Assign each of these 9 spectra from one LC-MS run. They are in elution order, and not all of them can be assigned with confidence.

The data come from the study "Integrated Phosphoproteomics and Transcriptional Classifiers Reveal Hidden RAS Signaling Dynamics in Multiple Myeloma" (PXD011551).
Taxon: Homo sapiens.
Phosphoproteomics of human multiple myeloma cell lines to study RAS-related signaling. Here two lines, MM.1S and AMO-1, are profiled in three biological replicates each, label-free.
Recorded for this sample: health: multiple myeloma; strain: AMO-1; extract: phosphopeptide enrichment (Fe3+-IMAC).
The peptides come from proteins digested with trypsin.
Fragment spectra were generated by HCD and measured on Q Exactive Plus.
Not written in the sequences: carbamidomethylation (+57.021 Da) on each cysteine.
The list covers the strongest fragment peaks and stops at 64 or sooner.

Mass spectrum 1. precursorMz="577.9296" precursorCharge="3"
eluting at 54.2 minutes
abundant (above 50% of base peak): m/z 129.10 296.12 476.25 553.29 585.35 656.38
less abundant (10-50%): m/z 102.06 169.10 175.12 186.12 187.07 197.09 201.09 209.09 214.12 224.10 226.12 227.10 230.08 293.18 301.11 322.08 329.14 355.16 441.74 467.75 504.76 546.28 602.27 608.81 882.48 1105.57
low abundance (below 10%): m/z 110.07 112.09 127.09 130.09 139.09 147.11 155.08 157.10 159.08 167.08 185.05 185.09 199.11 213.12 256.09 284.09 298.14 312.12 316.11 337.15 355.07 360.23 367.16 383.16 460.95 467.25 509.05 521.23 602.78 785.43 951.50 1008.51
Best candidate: VNDAEPGS(+79.97)PEAPQGKR - high, 99%
Mods: phosphorylation on S8 | Mass error: +2.6 ppm | Bonds covered: 9 of 15 | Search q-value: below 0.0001 | Protein: ATP-dependent RNA helicase DDX51 (DDX51, Q8N8A6)
Annotation: 102.06 immonium E, 112.09 immonium R-NH3, 127.09 PG-CO internal, 155.08 PG internal, 159.08 DA-CO internal, 169.10 AP internal, 175.12 y1, 186.12 a2, 187.07 DA internal, 197.09 b2-NH3, 199.11 EP-CO internal, 201.09 AE internal, 209.09 EP-H2O internal, 214.12 b2, 226.12 PQ internal, 227.10 EP internal, 230.08 ND internal, 293.18 y5++, 298.14 AEP internal, 301.11 NDA internal, 312.12 b3-NH3, 316.11 DAE internal, 322.08 PGS(+79.97) internal, 329.14 b3, 355.16 AEPG internal, 360.23 y3, 383.16 b4-NH3, 441.74 y8++, 476.25 y9-H3PO4++, 504.76 y10-H3PO4++, 553.29 y11-H3PO4++, 585.35 y5, 602.27 y11++, 656.38 y6, 785.43 y7, 882.48 y8, 951.50 y9-H3PO4, 1008.51 y10-H3PO4, 1105.57 y11-H3PO4

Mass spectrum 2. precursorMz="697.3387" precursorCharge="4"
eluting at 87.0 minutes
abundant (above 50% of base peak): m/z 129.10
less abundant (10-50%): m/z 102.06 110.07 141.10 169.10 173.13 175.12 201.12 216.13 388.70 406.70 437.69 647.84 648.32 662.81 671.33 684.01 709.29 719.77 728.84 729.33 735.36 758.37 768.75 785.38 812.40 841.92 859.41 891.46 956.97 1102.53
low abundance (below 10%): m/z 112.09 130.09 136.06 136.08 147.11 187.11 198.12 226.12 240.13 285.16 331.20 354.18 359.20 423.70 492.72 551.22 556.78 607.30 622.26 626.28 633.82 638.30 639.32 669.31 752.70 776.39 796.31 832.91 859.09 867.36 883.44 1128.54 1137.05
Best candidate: ISSKS(+79.97)PGHMVILDQTKGDHCRPSR - fairly high, 90% / ISS(+79.97)KSPGHMVILDQTKGDHCRPSR - very low, 5%
The fragments leave the site open.
Mods: phosphorylation on S5 | Mass error: +3.7 ppm | Bonds covered: 15 of 23 | Protein: SAFB-like transcription modulator (SLTM, Q9NWH9)
Annotation for the leading candidate: 110.07 immonium H, 112.09 immonium R-NH3, 173.13 a2, 175.12 y1, 198.12 SK-H2O internal, 201.12 b2, 216.13 SK internal, 359.20 y3, 388.70 b8-H3PO4++, 406.70 y6++, 437.69 b8++, 492.72 y8++, 556.78 y9++, 607.30 y10++, 662.81 y11-NH3++, 671.33 y11++, 684.01 y17+++, 728.84 y12++, 735.36 y19+++, 776.39 b8-H3PO4, 785.38 y13++, 812.40 y6, 832.91 y14-H2O++, 841.92 y14++, 891.46 y15++, 956.97 y16++, 1102.53 y19++, 1137.05 y20-H3PO4++

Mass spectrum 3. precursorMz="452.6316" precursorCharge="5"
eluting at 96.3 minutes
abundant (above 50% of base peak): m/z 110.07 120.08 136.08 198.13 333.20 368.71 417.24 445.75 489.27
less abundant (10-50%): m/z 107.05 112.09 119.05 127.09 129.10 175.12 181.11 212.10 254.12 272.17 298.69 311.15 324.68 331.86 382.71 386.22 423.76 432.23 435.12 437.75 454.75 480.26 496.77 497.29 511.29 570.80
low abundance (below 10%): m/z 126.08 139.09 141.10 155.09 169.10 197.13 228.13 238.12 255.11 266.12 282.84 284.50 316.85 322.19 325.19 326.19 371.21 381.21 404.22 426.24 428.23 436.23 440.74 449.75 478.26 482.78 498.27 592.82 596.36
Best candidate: HQRKPNIFYSGPAS(+79.97)PARPR - high, 98%
Mods: phosphorylation on S14 | Mass error: -0.3 ppm | Bonds covered: 9 of 18 | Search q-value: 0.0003 | Protein: ATPase family AAA domain-containing protein 2 (ATAD2, Q6PL18)
Annotation: 110.07 immonium H, 112.09 immonium R-NH3, 120.08 immonium F, 136.08 immonium Y, 141.10 PA-CO internal, 169.10 PA internal, 175.12 y1, 212.10 PN internal, 228.13 NI internal, 266.12 b2, 272.17 y2, 298.69 y5++, 311.15 y8+++, 325.19 PNI internal, 333.20 y6-H3PO4++, 368.71 y7-H3PO4++, 381.21 b6++, 417.24 y8-H3PO4++, 437.75 b7++, 445.75 y9-H3PO4++, 489.27 y10-H3PO4++, 511.29 b8++, 570.80 y11-H3PO4++, 592.82 b9++, 596.36 y5

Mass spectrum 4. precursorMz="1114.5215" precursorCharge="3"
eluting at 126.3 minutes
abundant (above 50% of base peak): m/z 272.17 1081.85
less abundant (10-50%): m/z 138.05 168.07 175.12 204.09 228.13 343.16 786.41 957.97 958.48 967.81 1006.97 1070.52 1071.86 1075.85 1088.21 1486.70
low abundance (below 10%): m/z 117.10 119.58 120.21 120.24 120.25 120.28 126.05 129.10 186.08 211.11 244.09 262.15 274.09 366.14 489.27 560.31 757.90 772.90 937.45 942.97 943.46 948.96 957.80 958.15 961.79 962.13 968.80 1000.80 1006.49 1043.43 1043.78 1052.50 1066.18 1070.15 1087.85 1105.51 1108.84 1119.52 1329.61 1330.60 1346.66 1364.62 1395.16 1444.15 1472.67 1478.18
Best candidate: VQDLSAGGQGSLTDSGPERRPEGPGAQAPSS(+79.97)PR - fairly high, 85% / none of these - very low, 15%
Mods: phosphorylation on S31 | Mass error: -0.2 ppm | Bonds covered: 9 of 32 | Protein: Alpha-taxilin (TXLNA, P40222)
Annotation: 175.12 y1, 211.11 b2-NH3, 228.13 b2, 244.09 QD internal, 272.17 y2, 343.16 b3, 772.90 y15-H3PO4++, 957.97 y19-H3PO4++, 958.48 y19-H3PO4++ isotope, 1006.49 b20++, 1006.97 y19++, 1081.85 parent-H3PO4+++, 1108.84 parent-NH3+++, 1119.52 b22++, 1329.61 b14, 1330.60 y13, 1364.62 y27++, 1486.70 y14

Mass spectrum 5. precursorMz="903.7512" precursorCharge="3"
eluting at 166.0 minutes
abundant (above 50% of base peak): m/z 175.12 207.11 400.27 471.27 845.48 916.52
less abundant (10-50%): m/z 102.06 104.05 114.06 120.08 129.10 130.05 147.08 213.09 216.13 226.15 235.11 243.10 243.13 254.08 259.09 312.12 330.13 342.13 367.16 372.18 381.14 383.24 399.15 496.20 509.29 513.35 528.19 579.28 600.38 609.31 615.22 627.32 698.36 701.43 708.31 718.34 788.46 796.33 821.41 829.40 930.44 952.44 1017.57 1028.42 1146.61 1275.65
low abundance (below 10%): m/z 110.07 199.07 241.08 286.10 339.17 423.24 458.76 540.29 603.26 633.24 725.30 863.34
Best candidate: SFSKEELMSS(+79.97)DLEETAGSTSIPKR - low, 55% / SFSKEELMS(+79.97)SDLEETAGSTSIPKR - low, 40%
The fragments leave the site open.
Protein: Nucleolar protein 56 (NOP56, O00567)
Annotation for the leading candidate: 102.06 immonium E, 104.05 immonium M, 120.08 immonium F, 175.12 y1, 207.11 a2, 216.13 SK internal, 226.15 PK internal, 235.11 b2, 241.08 EE-H2O internal, 243.13 EL internal, 259.09 EE internal, 372.18 EEL internal, 383.24 y3-NH3, 400.27 y3, 423.24 y8++, 458.76 y9++, 509.29 y10++, 513.35 y4, 579.28 b5, 600.38 y5, 701.43 y6, 708.31 b6, 788.46 y7, 821.41 b7, 845.48 y8, 916.52 y9, 952.44 b8, 1017.57 y10, 1146.61 y11, 1275.65 y12

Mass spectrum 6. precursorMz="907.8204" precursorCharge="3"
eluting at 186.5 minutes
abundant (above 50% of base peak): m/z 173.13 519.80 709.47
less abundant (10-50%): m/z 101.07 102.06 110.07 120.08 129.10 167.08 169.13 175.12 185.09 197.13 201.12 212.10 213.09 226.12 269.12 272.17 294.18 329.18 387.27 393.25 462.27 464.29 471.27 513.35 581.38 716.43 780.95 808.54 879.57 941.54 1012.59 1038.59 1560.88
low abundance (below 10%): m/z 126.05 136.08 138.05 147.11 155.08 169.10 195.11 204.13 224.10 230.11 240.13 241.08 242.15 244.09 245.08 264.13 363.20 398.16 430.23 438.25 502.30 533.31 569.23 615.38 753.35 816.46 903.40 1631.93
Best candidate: SLQTTS(+79.97)PPVVAPGNENGLAVPVPLRK - medium, 80% / SLQTT(+79.97)SPPVVAPGNENGLAVPVPLRK - very low, 10%
The fragments leave the site open.
Protein: Serine/threonine-protein kinase 10 (STK10, O94804)
Annotation for the leading candidate: 101.07 immonium Q, 102.06 immonium E, 129.10 y1-H2O, 147.11 y1, 173.13 a2, 201.12 b2, 226.12 APG internal, 242.15 GLA internal, 269.12 PGN internal, 294.18 PPV internal, 329.18 b3, 393.25 PPVV internal, 398.16 PGNE internal, 430.23 b4, 464.29 PPVVA internal, 513.35 y4, 569.23 PGNENG internal, 709.47 y6, 780.95 y15++, 808.54 y7, 816.46 y16++, 879.57 y8, 1012.59 y20++, 1560.88 y15, 1631.93 y16

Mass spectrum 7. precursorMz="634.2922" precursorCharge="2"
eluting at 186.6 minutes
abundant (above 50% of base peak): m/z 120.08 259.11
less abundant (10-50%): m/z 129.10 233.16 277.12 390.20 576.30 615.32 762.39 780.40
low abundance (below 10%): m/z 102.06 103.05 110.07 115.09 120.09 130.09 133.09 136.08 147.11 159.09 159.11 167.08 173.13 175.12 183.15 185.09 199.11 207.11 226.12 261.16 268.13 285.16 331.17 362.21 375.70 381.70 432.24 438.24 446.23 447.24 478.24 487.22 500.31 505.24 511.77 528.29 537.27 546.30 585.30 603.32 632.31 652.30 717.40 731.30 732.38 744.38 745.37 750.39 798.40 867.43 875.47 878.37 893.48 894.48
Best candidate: (+42.01)-SFLFSSRSS(+79.97)K - medium, 70% / (+42.01)-SFLFSSRS(+79.97)SK - very low, 25% / (+42.01)-SFLFSS(+79.97)RSSK - very low, 5%
The fragments leave the site open.
Protein: MOB kinase activator 1A (MOB1A, Q9H8S9)
Annotation for the leading candidate: 102.06 a1, 120.08 immonium F, 129.10 y1-H2O, 130.09 y1-NH3, 147.11 y1, 233.16 FL-CO internal, 259.11 b2-H2O, 261.16 FL internal, 277.12 b2, 331.17 SSR internal, 362.21 a3, 390.20 b3, 447.24 y8-H3PO4++, 478.24 FSSR internal, 487.22 y8-H2O++, 537.27 b4, 546.30 y5-H3PO4, 585.30 parent-H3PO4++, 731.30 y6, 780.40 y7-H3PO4, 867.43 b7, 878.37 y7, 893.48 y8-H3PO4

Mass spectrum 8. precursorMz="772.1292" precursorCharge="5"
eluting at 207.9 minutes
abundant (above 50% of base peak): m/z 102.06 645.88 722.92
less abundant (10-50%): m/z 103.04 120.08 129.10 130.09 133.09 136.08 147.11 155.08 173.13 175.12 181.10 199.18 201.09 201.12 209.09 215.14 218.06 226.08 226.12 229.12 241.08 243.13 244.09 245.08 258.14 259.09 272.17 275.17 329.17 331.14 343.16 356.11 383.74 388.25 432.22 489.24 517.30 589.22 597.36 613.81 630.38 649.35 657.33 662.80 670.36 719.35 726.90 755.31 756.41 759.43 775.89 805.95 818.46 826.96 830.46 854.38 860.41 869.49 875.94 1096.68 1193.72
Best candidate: VENM(+15.99)DIS(+79.97)DEEEGGAPPPGS(+79.97)PQVLEEDEAELELQK - fairly high, 85% / VENMDIS(+79.97)DEEEGGAPPP(+15.99)GS(+79.97)PQVLEEDEAELELQK - very low, 5%
The fragments leave the site open.
Mods: oxidation on M4, phosphorylation on S7 and phosphorylation on S19 | Mass error: +6.5 ppm | Bonds covered: 9 of 33 | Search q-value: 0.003 | Protein: U4/U6.U5 tri-snRNP-associated protein 1 (SART1, O43290)
Annotation for the leading candidate: 102.06 immonium E, 129.10 y1-H2O, 130.09 y1-NH3, 147.11 y1, 201.12 a2, 229.12 b2, 258.14 y2-NH3, 275.17 y2, 343.16 b3, 388.25 y3, 517.30 y4, 630.38 y5, 759.43 y6, 830.46 y7

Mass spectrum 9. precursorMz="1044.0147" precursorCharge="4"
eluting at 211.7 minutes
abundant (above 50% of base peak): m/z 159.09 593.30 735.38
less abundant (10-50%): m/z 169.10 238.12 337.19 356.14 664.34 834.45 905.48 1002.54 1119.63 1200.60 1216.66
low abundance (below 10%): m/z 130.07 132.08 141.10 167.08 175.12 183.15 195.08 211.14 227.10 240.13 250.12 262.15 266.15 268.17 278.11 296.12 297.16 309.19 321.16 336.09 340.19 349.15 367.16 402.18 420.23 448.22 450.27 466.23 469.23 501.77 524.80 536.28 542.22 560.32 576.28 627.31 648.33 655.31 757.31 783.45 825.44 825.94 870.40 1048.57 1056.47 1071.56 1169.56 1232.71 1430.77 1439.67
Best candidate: LPEEWSQWLGGSSWPGYVRPLPPAAIES(+79.97)PAVAAPAYSR - high, 99%
Mods: phosphorylation on S28 | Mass error: +2.4 ppm | Bonds covered: 15 of 37 | Protein: Heat shock protein beta-1 (HSPB1, P04792)
Annotation: 141.10 PA-CO internal, 159.09 immonium W, 169.10 PA internal, 175.12 y1, 183.15 a2, 211.14 b2, 227.10 PE internal, 240.13 PAA internal, 262.15 y2, 266.15 PPA internal, 268.17 PAV internal, 297.16 y5++, 336.09 S(+79.97)PA internal, 337.19 PPAA internal, 340.19 b3, 356.14 PEE internal, 402.18 WSQ internal, 450.27 PPAAI internal, 469.23 b4, 501.77 y10++, 536.28 y11-H3PO4++, 542.22 PEEW internal, 576.28 y5-NH3, 593.30 y5, 627.31 a5, 655.31 b5, 664.34 y6, 735.38 y7, 757.31 PEEWSQ internal, 825.44 y17-H3PO4++, 825.94 y17-H3PO4++ isotope, 834.45 y8, 870.40 b7, 905.48 y9, 1002.54 y10, 1056.47 b8, 1071.56 y11-H3PO4, 1169.56 b9, 1200.60 y12-H3PO4, 1216.66 y24-H3PO4++